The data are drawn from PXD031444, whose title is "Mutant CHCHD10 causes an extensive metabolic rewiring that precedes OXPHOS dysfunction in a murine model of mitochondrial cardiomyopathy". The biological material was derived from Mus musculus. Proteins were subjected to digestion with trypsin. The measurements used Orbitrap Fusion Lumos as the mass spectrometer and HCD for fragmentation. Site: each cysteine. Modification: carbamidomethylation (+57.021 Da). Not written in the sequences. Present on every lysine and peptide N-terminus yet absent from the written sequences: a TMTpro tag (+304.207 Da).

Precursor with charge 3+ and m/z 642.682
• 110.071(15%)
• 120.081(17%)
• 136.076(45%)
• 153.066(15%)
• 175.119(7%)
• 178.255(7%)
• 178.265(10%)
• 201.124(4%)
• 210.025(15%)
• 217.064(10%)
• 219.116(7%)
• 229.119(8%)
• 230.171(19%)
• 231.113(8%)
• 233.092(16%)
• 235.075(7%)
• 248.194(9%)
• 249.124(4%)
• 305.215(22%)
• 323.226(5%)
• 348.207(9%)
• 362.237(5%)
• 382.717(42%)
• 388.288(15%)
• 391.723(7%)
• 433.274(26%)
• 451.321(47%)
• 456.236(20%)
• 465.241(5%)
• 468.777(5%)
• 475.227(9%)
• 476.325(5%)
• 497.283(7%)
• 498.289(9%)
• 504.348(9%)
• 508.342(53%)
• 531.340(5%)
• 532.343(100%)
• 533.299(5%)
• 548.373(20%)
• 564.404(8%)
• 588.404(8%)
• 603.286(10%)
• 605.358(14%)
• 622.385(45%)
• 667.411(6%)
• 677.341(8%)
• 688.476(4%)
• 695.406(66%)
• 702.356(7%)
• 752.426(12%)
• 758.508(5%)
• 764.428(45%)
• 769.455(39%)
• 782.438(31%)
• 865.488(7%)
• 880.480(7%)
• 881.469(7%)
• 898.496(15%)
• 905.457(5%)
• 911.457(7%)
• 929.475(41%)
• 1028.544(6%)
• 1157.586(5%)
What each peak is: 451.321 [y1], 508.342 [y2], 622.385 [y3], 769.455 [y4], 898.496 [y5], 362.237 [b1], 433.274 [b2], 532.343 [b3], 695.406 [b4], 782.438 [b5], 929.475 [b6], 1028.544 [b7], 1157.586 [b8], 605.358 [y3-NH3], 752.426 [y4-NH3], 880.480 [y5-H2O], 881.469 [y5-NH3], 764.428 [b5-H2O], 911.457 [b6-H2O], 504.348 [a3], 667.411 [a4], 201.124 [internal VE-CO], 217.064 [internal SM[+15.9949]-H2O], 229.119 [internal VE], 235.075 [internal SM[+15.9949]], 120.081 [imm. F], 136.076 [imm. Y], 305.215 [tag ion]
ID: GAVYSM[+15.9949]VEFNGK (99%)
PTMs: oxidation on M6 | Molecular formula: C74[13C]14H138N16[15N]4O25S | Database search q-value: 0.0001 | From protein: DNA damage-binding protein 1 (Ddb1, Q3U1J4) | Protein positions: 868-879 | Measured neutral mass: 1925.024 Da | Order not fixed by the main ion series: none